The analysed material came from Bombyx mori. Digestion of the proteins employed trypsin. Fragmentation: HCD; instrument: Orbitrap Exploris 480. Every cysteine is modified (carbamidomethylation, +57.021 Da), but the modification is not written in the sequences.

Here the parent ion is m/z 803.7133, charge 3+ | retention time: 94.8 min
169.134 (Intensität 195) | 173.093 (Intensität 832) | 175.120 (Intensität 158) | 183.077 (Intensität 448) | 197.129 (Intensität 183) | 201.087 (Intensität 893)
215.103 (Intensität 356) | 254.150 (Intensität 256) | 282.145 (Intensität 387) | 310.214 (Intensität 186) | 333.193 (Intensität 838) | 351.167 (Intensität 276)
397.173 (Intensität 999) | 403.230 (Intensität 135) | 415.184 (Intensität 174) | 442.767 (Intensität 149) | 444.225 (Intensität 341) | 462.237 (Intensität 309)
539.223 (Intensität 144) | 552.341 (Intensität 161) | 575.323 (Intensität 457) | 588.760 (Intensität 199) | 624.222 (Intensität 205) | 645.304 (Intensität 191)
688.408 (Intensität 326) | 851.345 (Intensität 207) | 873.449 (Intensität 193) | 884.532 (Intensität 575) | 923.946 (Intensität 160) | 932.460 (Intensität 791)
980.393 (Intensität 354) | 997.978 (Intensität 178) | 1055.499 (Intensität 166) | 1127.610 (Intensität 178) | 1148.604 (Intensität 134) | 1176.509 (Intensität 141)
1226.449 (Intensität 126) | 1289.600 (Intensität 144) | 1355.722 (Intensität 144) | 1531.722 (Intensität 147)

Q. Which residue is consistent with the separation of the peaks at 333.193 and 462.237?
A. It works out to 129.044, which fits glutamate (E) (residue mass 129.043).

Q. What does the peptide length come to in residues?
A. The peptide has 20 residues.

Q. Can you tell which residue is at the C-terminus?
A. Residue: lysine (K).

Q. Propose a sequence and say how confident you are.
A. EAVDMPCNHDLNEPVIIEWK (99%)

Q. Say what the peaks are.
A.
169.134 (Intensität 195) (internal-PV-CO) | 173.093 (Intensität 832) (a2) | 175.120 (Intensität 158) (?) | 183.077 (Intensität 448) (b2-H2O) | 197.129 (Intensität 183) (internal-PV) | 201.087 (Intensität 893) (b2)
215.103 (Intensität 356) (internal-VD) | 254.150 (Intensität 256) (?) | 282.145 (Intensität 387) (b3-H2O) | 310.214 (Intensität 186) (internal-PVI) | 333.193 (Intensität 838) (y2) | 351.167 (Intensität 276) (?)
397.173 (Intensität 999) (b4-H2O) | 403.230 (Intensität 135) (?) | 415.184 (Intensität 174) (b4) | 442.767 (Intensität 149) (y7²⁺) | 444.225 (Intensität 341) (y3-H2O) | 462.237 (Intensität 309) (y3)
539.223 (Intensität 144) (?) | 552.341 (Intensität 161) (internal-PVIIE) | 575.323 (Intensität 457) (y4) | 588.760 (Intensität 199) (?) | 624.222 (Intensität 205) (internal-PCNHD) | 645.304 (Intensität 191) (?)
688.408 (Intensität 326) (y5) | 851.345 (Intensität 207) (?) | 873.449 (Intensität 193) (?) | 884.532 (Intensität 575) (y7) | 923.946 (Intensität 160) (y15-NH3²⁺) | 932.460 (Intensität 791) (y15²⁺)
980.393 (Intensität 354) (?) | 997.978 (Intensität 178) (y16²⁺) | 1055.499 (Intensität 166) (y17²⁺) | 1127.610 (Intensität 178) (y9) | 1148.604 (Intensität 134) (?) | 1176.509 (Intensität 141) (?)
1226.449 (Intensität 126) (?) | 1289.600 (Intensität 144) (?) | 1355.722 (Intensität 144) (y11) | 1531.722 (Intensität 147) (?)

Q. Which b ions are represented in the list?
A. b2 and b4.

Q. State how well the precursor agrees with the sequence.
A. Against the calculated m/z of 803.7120, the error is +1.7 ppm.

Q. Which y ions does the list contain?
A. y2, y3, y4, y5, y7, y9, y11, y15, y16 and y17.